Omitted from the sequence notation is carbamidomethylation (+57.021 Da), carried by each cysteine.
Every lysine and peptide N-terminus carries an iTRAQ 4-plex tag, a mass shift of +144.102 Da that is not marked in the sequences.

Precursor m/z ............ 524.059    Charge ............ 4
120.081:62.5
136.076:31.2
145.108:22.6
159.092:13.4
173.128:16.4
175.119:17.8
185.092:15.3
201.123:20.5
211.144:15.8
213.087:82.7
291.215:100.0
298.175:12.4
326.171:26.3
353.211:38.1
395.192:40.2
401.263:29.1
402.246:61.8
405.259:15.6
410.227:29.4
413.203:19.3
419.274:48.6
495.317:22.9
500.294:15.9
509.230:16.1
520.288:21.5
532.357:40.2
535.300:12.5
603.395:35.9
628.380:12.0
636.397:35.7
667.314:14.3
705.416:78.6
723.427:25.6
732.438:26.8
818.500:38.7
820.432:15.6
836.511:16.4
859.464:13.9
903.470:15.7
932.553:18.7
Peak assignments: 291.215 y1 +K, 419.274 y2 +Q, 532.357 y3 +L, 603.395 y4 +A, 732.438 y5 +E, 932.553 y7 +SL, 410.227 b3 +HAG, 636.397 b5 +LL, 723.427 b6 +S, 836.511 b7 +L, 401.263 y2-H2O, 402.246 y2-NH3, 705.416 b6-H2O, 818.500 b7-H2O, 173.128 int(LS-CO), 185.092 int(PD-CO), 201.123 int(LS), 211.144 int(LP), 213.087 int(PD), 298.175 int(SLP), 326.171 int(LPD), 413.203 int(SLPD), 145.108 intact tag
Best candidate: HAGLLSLPDISLEALQK, probability 0.99
Share of listed intensity explained: 68% | Bonds covered: 10 of 16 | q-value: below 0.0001

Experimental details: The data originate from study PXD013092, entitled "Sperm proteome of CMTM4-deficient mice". The sample was sourced from Mus musculus. The sample: material: sperm; itraq mix: Cmtm4 knockout and wild type. The enzyme used for digestion was trypsin. MS used: Q Exactive.